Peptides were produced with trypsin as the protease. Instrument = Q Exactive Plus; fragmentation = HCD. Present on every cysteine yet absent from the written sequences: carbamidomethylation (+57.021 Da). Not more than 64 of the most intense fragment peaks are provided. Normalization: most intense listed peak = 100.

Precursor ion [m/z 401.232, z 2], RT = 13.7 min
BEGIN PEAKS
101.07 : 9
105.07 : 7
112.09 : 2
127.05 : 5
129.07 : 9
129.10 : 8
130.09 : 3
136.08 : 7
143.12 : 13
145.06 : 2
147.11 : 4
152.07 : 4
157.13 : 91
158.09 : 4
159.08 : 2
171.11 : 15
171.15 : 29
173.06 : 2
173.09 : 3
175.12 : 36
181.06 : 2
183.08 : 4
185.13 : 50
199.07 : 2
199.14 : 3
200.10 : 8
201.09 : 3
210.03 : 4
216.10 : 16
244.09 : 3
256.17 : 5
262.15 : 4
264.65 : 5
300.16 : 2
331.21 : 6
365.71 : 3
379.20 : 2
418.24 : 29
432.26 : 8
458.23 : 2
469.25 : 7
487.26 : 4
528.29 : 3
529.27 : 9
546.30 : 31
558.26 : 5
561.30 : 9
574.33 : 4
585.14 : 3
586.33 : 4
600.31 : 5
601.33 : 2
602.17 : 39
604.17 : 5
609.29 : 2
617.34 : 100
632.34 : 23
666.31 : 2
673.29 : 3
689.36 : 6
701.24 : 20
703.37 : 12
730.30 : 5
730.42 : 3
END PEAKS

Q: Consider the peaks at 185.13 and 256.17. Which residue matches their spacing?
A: Here the gap is 71.04, a match for alanine (A) with its residue mass of 71.04.

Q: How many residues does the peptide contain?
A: Length: 8 residues.

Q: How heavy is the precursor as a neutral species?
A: Computed: 800.449 Da. Method: (m/z − 1.00728) × 2.

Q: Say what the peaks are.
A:
101.07: immonium Q
112.09: immonium R-NH3
127.05: SG-H2O internal
145.06: SG internal
157.13: a2
158.09: y1-NH3
175.12: y1
185.13: b2
200.10: AQ internal
216.10: QS internal
256.17: b3
264.65: y5-H2O++
300.16: y6-H2O++
331.21: y3
365.71: y7++
418.24: y4
529.27: y5-NH3
546.30: y5
600.31: y6-NH3
617.34: y6
730.42: y7

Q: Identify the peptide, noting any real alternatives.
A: ALAQSGVR (prob. 99%)
Looks chimeric with: AGDYTM(ox)K, 2+, precursor 401.18. Ions: b2 129.07, y1 147.11, b3 244.09, y4 558.26, y5 673.29, y6 730.30